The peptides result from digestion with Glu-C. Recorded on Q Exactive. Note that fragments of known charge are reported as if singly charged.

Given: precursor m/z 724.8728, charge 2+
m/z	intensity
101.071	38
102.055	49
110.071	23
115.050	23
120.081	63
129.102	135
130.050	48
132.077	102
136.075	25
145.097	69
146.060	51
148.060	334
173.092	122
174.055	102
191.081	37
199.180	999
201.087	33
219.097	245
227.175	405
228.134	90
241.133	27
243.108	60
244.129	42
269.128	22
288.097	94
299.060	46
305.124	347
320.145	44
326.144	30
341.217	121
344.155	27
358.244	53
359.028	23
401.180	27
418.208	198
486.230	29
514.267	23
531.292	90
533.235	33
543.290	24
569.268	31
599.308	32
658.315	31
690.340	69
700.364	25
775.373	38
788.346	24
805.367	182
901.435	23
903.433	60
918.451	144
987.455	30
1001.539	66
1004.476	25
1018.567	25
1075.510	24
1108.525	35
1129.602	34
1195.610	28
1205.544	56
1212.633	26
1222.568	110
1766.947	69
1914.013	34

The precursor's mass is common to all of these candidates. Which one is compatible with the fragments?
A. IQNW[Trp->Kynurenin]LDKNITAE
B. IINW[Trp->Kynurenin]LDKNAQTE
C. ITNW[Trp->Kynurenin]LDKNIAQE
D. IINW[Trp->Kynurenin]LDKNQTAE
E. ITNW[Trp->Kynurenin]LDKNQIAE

Answer: D
The b and y ion matches total 4 for A, 10 for B, 1 for C, 13 for D and 2 for E.

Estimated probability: 90%
Marked peaks:
a2: 199.180
b2: 227.175
int(NW[Trp->Kynurenin]): 305.124
y1: 148.060
y2: 219.097
int(INW[Trp->Kynurenin]): 418.208
y7: 805.367
y8: 918.451
int(TA): 173.092
b3: 341.217
y10: 1222.568
int(IN): 228.134
b4: 531.292
y6: 690.340
int(TA-CO): 145.097
b8: 1001.539
int(NQ): 243.108
y10-NH3: 1205.544
Imm-E: 102.055
y1-H2O: 130.050
y3: 320.145
int(DK): 244.129
Imm-Q: 101.071
y9: 1108.525
b9: 1129.602
y2-H2O: 201.087
int(NW[Trp->Kynurenin]LD): 533.235
int(NQT-H2O): 326.144
int(DKNQ): 486.230
int(NQT): 344.155
b10-H2O: 1212.633
y7-NH3: 788.346
b4-NH3: 514.267